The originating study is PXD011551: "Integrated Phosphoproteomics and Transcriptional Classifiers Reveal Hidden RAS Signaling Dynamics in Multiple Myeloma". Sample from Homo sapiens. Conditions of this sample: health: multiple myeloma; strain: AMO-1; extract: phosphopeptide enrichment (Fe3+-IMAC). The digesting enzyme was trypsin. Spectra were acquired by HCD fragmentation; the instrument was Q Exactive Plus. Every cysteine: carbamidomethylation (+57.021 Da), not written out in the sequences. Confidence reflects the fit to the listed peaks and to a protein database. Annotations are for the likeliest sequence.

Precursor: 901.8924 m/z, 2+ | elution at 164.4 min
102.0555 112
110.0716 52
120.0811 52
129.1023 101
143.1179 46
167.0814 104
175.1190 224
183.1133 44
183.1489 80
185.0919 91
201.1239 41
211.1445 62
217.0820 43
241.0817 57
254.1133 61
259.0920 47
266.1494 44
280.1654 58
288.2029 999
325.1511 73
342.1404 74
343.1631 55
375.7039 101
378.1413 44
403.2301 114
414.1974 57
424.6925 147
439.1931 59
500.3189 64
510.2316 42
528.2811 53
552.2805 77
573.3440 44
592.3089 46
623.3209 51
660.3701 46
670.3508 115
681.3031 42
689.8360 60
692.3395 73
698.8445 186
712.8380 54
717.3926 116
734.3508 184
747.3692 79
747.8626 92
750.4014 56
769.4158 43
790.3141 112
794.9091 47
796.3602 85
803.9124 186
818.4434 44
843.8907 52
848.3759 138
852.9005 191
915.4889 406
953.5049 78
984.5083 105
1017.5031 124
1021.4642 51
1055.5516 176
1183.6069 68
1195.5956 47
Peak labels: 175.12 y1 | 288.20 y2 | 403.23 y3 | 573.34 y5 | 660.37 y6 | 717.39 y7 | 818.44 y8 | 915.49 y9 | 211.14 b2 | 378.14 b3 | 984.51 y10-H3PO4 | 1055.55 y11-H3PO4 | 528.28 y11-H3PO4++ | 1183.61 y13-H3PO4 | 592.31 y13-H3PO4++ | 796.36 y17-H3PO4++ | 280.17 b3-H3PO4 | 552.28 b7-H3PO4 | 623.32 b8-H3PO4 | 790.31 b9-H3PO4 | 183.15 a2 | 852.90 parent-H3PO4++ | 343.16 int(PTGS) | 414.20 int(PTGSA)
Rank 1: LPS(+79.97)GSGAAS(+79.97)PTGSAVDIR (leaning, 80%); LPSGS(+79.97)GAAS(+79.97)PTGSAVDIR (doubtful, 20%)
The fragments leave the site open.
Protein: Neuroblast differentiation-associated protein AHNAK (AHNAK, Q09666) | Position in protein: 208-225 | Protein's organism: Homo sapiens